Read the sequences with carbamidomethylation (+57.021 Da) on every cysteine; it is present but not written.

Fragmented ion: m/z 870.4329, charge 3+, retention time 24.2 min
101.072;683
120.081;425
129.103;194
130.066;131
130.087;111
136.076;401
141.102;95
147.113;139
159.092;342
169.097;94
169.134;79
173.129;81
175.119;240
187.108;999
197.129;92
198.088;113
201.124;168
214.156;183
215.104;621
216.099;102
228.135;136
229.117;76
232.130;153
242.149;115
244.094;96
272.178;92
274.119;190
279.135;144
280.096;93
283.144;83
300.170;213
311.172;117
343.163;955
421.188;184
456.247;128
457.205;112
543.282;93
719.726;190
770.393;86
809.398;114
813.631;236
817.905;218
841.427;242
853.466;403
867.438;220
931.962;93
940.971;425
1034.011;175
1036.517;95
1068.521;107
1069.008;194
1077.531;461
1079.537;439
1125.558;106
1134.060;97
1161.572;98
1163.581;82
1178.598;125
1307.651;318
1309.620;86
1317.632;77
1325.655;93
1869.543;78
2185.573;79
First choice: DVQISWFVNNVEVHTAQTQTHR, 0.99
Mods: none
Molecular formula: C114H173N35O36
Theoretical neutral mass: 2608.2782 Da
Precursor error: -0.5 ppm
Backbone bonds with an ion: 13 of 21
Termini: one end was not made by the enzyme
Residues the ladder does not order: D1-V2, N9-V11, H14-T15, Q17-H21
Explained peaks:
101.072;683 [Q immonium]
120.081;425 [F immonium]
129.103;194 [?]
130.066;131 [?]
130.087;111 [?]
136.076;401 [?]
141.102;95 [?]
147.113;139 [?]
159.092;342 [W immonium]
169.097;94 [?]
169.134;79 [?]
173.129;81 [int IS-CO]
175.119;240 [y1+]
187.108;999 [a2+]
197.129;92 [?]
198.088;113 [?]
201.124;168 [int IS]
214.156;183 [int QI-CO]
215.104;621 [b2+]
216.099;102 [?]
228.135;136 [int VQ]
229.117;76 [int VE]
232.130;153 [?]
242.149;115 [int QI]
244.094;96 [?]
272.178;92 [?]
274.119;190 [int SW]
279.135;144 [?]
280.096;93 [?]
283.144;83 [?]
300.170;213 [?]
311.172;117 [?]
343.163;955 [b3+]
421.188;184 [int SWF]
456.247;128 [b4+]
457.205;112 [int NNVE]
543.282;93 [b5+]
719.726;190 [?]
770.393;86 [y6+]
809.398;114 [y14-NH3++]
813.631;236 [?]
817.905;218 [y14++]
841.427;242 [y7+]
853.466;403 [?]
867.438;220 [y15++]
931.962;93 [y16-H2O++]
940.971;425 [y16++]
1034.011;175 [y17++]
1036.517;95 [?]
1068.521;107 [y18-H2O++]
1069.008;194 [y18-NH3++]
1077.531;461 [y18++]
1079.537;439 [y9+]
1125.558;106 [y19-NH3++]
1134.060;97 [y19++]
1161.572;98 [y10-NH3+]
1163.581;82 [?]
1178.598;125 [y10+]
1307.651;318 [y11+]
1309.620;86 [?]
1317.632;77 [?]
1325.655;93 [?]
1869.543;78 [?]
2185.573;79 [?]

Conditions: The digest was prepared with trypsin. Note that the data were acquired on Q Exactive HF with HCD fragmentation.